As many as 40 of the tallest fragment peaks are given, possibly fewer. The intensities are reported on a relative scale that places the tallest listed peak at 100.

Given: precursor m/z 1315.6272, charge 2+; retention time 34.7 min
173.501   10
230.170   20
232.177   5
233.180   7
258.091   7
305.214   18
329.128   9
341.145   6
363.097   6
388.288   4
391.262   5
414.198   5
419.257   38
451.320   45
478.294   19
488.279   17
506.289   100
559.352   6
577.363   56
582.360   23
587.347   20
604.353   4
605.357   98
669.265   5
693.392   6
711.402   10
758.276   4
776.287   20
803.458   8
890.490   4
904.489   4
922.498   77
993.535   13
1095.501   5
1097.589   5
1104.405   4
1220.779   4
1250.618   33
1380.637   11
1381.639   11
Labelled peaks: int(PC[Carbamidomethyl]) 258.09 | tag ion 305.21 | int(PC[Carbamidomethyl]A) 329.13 | int(PNE) 341.15 | int(C[Carbamidomethyl]SD) 363.10 | a1 391.26 | int(PTSQ) 414.20 | b1 419.26 | y1 451.32 | a2 478.29 | b2-H2O 488.28 | b2 506.29 | a3 577.36 | y2 582.36 | b3-H2O 587.35 | b3 605.36 | int(PC[Carbamidomethyl]APNE) 669.27 | y3-H2O 693.39 | y3 711.40 | b5 803.46 | b6 890.49 | y5-H2O 904.49 | y5 922.50 | y6 993.54 | y8 1250.62 | b10 1380.64 | b10 iso1 1381.64
Top candidate: [TMTpro]-NSVPTSQC[Carbamidomethyl]SDPC[Carbamidomethyl]APNEMK[TMTpro]
Certainty: confident, 99%
Formula: C95[13C]14H178N26[15N]4O38S3; Monoisotopic mass: 2629.2432 Da; Precursor mass error: -1.3 ppm; Share of listed intensity explained: 87%; Bond coverage: 11 of 17; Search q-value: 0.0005; Source protein: Metabotropic glutamate receptor 3 (Grm3, P31422); Position in protein: 502-519; Taxon: Rattus norvegicus; Precursor neutral mass: 2629.240 Da

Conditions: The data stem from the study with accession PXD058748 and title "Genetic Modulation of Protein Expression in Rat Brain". Sample origin: Rattus norvegicus. Sample details: material: whole brain. Digestion of the proteins employed trypsin. Which instrument and fragmentation? Orbitrap Fusion and HCD.